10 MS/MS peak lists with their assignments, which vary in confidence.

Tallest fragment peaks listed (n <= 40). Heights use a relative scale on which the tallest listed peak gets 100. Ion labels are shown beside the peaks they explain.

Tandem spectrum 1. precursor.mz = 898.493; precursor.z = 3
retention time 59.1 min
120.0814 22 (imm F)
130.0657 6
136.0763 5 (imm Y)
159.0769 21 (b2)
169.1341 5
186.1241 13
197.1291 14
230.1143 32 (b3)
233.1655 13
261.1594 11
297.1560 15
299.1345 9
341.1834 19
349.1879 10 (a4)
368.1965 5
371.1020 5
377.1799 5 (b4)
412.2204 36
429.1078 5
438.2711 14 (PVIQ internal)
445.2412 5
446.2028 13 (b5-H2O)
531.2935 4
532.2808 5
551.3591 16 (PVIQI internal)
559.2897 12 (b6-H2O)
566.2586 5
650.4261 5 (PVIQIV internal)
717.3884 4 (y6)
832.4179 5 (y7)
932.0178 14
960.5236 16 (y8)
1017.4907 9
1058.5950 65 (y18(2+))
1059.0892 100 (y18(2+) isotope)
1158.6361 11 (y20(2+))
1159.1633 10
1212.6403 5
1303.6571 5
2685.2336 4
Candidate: TGAFSIPVIQIVYETLKDQQEGKK via the M+1 peak
Match confidence: 90%
Could also be: none
Modified residues: none; Organism: Homo sapiens

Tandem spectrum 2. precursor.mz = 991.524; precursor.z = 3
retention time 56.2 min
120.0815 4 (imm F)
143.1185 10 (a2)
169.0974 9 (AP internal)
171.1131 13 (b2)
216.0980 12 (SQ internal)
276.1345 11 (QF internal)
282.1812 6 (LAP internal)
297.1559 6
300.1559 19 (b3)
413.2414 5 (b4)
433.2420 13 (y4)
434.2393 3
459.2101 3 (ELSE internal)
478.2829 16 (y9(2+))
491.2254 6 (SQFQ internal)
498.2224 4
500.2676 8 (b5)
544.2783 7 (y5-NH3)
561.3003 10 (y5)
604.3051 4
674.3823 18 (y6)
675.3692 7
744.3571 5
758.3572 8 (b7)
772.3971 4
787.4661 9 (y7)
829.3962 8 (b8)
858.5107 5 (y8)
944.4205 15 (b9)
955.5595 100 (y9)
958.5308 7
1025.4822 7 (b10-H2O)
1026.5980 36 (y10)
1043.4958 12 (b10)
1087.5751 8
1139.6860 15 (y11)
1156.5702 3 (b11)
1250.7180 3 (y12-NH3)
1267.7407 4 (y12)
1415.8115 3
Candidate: AVELSEEADVLSVSQFQLAPAILQGQTK via the M+1 peak
Match confidence: 50%
Could also be: AVELSEEADVLSVSQ[Deamidated]FQLAPAILQGQTK, probability 35%; AVELSEEADVLSVSQFQ[Deamidated]LAPAILQGQTK, probability 5%
Organism: Homo sapiens

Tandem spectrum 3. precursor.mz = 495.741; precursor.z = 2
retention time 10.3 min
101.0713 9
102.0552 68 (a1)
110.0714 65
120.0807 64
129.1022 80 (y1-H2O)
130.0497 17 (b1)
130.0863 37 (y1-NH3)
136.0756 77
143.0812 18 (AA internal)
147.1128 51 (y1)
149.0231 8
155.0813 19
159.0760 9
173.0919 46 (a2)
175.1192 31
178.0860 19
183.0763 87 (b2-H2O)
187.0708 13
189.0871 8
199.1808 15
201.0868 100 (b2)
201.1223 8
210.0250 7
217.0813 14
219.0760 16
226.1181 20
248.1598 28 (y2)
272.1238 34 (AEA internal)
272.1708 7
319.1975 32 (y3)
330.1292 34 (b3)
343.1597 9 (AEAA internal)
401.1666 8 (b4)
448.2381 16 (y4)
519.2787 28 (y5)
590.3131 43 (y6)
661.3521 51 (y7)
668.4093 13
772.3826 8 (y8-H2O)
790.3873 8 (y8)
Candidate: [Acetyl]-SAEAAAEATK
Match confidence: 99%
Could also be: none
Modified residues: acetylation on the N-terminus; Organism: Homo sapiens

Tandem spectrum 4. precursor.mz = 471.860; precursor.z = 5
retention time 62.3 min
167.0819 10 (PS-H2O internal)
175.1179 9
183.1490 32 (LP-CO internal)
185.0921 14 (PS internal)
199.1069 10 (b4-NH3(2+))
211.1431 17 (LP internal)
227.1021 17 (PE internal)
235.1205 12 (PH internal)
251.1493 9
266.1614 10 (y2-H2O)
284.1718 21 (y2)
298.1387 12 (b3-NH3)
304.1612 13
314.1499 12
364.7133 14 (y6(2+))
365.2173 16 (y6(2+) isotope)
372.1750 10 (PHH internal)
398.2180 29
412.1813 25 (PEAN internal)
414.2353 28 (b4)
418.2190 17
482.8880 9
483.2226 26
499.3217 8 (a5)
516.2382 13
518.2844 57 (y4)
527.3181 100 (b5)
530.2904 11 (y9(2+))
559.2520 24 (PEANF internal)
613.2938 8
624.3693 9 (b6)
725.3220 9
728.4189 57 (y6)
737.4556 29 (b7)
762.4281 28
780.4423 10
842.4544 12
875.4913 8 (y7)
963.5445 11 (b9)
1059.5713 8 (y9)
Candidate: KGEVLPLPEANFPSFPLPHHK via the M+1 peak
Match confidence: 90%
Could also be: none
Modified residues: none; Organism: Homo sapiens

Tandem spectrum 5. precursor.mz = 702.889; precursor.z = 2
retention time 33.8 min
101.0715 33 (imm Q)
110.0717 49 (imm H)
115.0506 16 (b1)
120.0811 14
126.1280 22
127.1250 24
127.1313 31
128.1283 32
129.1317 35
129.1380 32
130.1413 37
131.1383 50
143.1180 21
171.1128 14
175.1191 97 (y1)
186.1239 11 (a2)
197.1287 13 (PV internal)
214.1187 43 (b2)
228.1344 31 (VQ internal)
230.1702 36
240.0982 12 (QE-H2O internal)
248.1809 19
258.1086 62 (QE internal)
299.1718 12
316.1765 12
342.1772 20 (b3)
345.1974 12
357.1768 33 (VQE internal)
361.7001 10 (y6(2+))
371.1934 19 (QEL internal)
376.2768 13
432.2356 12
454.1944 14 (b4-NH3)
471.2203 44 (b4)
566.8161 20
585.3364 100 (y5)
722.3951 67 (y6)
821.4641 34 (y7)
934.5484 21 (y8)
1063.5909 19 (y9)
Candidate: [Carbamyl]-AVQELVHPVVDR
Match confidence: 90%
Could also be: none
Modified residues: carbamylation on the N-terminus; Organism: Homo sapiens

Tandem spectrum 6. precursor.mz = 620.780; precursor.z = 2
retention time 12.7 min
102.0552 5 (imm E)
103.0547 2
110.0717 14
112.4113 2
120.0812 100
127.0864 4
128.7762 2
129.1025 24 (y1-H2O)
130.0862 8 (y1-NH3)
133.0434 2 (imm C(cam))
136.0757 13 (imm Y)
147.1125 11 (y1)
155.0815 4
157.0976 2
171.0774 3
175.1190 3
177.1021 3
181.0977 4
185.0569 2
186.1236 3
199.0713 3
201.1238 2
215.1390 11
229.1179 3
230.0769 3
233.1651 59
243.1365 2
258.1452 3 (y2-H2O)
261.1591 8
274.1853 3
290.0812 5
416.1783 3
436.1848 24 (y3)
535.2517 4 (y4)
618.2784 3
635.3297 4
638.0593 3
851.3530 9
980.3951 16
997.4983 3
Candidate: PYEC[Carbamidomethyl]RVC[Carbamidomethyl]EK
Match confidence: 60%
Could also be: none

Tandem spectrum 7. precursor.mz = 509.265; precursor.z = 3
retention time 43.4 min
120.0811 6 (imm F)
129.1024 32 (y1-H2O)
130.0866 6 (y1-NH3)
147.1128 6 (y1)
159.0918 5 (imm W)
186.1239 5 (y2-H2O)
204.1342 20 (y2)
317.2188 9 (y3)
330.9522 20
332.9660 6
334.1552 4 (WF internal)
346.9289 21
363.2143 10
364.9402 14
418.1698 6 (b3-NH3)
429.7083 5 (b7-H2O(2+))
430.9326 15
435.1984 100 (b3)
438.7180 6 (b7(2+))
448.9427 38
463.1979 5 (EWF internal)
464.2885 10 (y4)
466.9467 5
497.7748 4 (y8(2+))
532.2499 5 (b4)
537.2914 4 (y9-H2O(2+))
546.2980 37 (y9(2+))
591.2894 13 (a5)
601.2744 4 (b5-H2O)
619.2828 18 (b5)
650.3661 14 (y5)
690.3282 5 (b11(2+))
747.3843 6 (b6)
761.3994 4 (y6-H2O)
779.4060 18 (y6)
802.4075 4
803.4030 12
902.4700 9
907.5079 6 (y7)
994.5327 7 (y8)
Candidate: RYDPSKEWFLGK
Match confidence: 99%
Could also be: none
Modified residues: none; Organism: Homo sapiens

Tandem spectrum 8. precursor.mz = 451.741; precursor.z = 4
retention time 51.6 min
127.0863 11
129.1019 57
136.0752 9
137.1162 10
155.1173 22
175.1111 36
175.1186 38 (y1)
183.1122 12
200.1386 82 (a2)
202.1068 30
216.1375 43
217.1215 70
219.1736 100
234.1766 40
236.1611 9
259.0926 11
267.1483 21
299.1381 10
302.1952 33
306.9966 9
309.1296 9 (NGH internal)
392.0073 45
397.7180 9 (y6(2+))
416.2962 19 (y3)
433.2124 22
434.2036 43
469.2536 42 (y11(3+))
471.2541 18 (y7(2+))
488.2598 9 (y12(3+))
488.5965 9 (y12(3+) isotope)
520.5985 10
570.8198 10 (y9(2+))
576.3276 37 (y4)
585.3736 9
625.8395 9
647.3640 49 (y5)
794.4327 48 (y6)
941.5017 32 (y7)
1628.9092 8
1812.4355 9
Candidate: NINGHQAKFFAC[Carbamidomethyl]IKR
Match confidence: 99%
Could also be: none
Modified residues: carbamidomethylation on C12; Organism: Homo sapiens

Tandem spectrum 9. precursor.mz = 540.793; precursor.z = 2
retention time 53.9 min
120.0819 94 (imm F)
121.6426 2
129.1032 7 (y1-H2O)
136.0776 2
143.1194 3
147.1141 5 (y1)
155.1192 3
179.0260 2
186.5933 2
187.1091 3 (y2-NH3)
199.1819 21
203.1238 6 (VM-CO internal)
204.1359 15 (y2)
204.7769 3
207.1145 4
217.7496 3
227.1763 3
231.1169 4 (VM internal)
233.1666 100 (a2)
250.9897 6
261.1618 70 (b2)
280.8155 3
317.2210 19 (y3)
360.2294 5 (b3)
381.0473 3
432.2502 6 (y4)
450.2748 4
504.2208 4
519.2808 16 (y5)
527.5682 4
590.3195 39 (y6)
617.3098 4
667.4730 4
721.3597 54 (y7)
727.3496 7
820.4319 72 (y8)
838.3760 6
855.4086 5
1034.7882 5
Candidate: FLVMASDLGK
Match confidence: 99%
Could also be: none
Modified residues: none; Organism: Homo sapiens

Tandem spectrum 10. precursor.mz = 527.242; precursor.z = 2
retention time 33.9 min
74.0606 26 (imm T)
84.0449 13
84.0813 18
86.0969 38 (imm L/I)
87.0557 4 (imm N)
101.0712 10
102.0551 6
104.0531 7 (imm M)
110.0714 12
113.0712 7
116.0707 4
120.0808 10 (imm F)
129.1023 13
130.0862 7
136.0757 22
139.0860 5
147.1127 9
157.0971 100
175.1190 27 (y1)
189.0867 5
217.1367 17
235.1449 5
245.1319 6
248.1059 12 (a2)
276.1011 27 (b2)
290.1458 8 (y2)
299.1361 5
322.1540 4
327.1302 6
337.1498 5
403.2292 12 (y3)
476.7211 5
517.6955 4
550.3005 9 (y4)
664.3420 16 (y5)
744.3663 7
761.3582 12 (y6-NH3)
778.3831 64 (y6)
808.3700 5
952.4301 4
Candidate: [Carbamyl]-TMNNFLDR
Match confidence: 99%
Could also be: none
Modified residues: carbamylation on the N-terminus; Organism: Homo sapiens

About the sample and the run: The specimen is from Homo sapiens. Protein digestion was performed with trypsin. The technique used to fragment the peptides was HCD.